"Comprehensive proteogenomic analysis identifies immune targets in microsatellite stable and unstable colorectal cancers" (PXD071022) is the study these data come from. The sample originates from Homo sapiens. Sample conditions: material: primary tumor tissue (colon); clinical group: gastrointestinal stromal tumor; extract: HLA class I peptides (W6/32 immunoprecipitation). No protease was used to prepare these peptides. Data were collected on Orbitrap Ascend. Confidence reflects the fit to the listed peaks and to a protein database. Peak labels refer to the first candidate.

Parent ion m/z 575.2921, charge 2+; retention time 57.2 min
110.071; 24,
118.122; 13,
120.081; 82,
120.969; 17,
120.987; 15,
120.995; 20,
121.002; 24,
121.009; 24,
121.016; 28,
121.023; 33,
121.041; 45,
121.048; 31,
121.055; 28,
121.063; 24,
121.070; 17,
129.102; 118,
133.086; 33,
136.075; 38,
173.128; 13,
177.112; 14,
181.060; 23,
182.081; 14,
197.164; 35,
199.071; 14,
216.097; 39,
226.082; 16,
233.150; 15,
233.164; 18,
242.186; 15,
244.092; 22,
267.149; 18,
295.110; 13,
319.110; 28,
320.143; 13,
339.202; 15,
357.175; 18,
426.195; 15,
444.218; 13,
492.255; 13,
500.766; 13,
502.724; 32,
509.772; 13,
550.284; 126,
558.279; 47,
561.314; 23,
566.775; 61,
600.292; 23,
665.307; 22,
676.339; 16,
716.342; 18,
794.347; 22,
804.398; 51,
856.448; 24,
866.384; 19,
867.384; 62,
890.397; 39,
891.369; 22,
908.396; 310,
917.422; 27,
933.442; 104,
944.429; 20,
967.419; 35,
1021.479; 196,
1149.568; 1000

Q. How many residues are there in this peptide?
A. The peptide is 9 residues long.

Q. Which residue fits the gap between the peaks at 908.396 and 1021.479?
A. That is a gap of 113.083, so it matches leucine or isoleucine (L/I) (residue mass 113.084).

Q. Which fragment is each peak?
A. 242.19 -> b2; 339.20 -> b3-NH3; 357.18 -> int INE; 444.22 -> b7++; 492.26 -> b8-NH3++; 500.77 -> b8++; 502.72 -> y8-NH3++; 550.28 -> y4; 566.78 -> parent-NH3++; 600.29 -> b5; 665.31 -> y5; 794.35 -> y6; 890.40 -> y7-H2O; 891.37 -> y7-NH3; 908.40 -> y7; 1021.48 -> y8; 1149.57 -> parent

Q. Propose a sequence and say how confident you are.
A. KINEDMRLM (0.99)

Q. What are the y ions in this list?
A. y4, y5, y6, y7 and y8.

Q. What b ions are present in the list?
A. b2, b5, b7 and b8.

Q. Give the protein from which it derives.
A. DNA repair protein RAD50 (RAD50, Q92878), residues 996 to 1004.